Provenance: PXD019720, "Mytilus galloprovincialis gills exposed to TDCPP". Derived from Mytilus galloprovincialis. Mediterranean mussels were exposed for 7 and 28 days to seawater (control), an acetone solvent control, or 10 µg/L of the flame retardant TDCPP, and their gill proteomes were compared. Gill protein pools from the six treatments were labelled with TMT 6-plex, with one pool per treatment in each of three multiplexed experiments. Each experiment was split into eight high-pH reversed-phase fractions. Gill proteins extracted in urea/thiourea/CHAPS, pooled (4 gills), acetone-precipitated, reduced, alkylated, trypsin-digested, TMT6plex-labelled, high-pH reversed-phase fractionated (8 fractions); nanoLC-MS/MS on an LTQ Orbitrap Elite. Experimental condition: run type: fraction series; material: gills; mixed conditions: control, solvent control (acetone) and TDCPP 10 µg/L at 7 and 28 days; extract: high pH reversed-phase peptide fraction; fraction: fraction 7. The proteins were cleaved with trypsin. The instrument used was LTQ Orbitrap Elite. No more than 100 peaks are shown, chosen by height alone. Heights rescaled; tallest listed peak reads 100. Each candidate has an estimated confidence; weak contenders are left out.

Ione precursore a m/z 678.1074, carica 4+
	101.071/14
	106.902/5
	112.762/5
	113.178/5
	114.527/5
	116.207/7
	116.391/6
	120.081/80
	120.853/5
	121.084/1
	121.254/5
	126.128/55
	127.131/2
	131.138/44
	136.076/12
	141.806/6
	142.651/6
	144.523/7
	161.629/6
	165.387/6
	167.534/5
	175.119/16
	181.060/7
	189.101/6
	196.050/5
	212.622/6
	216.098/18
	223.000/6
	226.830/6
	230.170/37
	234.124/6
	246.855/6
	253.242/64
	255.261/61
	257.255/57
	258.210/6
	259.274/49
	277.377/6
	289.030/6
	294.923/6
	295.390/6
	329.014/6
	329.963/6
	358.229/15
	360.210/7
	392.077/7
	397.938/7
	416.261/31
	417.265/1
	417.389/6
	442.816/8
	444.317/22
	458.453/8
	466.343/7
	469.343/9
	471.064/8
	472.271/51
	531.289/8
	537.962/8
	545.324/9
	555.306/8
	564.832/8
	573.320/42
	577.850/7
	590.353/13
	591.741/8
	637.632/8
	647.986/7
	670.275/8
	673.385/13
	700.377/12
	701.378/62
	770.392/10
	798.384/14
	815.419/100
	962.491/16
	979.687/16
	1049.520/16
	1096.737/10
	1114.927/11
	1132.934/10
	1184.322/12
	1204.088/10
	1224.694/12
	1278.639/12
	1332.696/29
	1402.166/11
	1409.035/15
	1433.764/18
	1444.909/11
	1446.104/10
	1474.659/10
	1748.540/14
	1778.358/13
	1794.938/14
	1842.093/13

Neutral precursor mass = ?
Taking the proton mass 1.00728 off the m/z and then multiplying by 4 gives 2708.400 Da.

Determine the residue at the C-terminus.
R = arginine.

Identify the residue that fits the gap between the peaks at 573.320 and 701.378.
The step is 128.058; glutamine (Q) has residue mass 128.059 and matches it.

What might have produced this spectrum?
  (+229.16)-QNTQNFSQVTYSGHK(+229.16)DQLR (confidence 99%)

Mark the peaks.
175.119 y_1; 416.261 y_3; 531.289 y_4; 1433.764 y_10; 358.229 b_1; 472.271 b_2; 573.320 b_3; 701.378 b_4; 815.419 b_5; 962.491 b_6; 1049.520 b_7; 555.306 b_3-H2O; 545.324 a_3; 673.385 a_4; 101.071 imm. Q; 120.081 imm. F; 136.076 imm. Y; 230.170 cleaved tag; 126.128 reporter ion; 127.131 reporter ion; 131.138 reporter ion; 121.084 imm. F+i; 417.265 y_3+i

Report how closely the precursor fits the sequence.
The deviation from the calculated m/z of 678.1082 is -1.2 ppm.

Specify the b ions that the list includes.
b1, b2, b3, b4, b5, b6 and b7.

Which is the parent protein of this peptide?
Nebulin (MGAL_10B004626, A0A8B6GWS1), residues 216 to 234.

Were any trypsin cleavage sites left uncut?
The enzyme failed to cut after K15, giving a count of 1.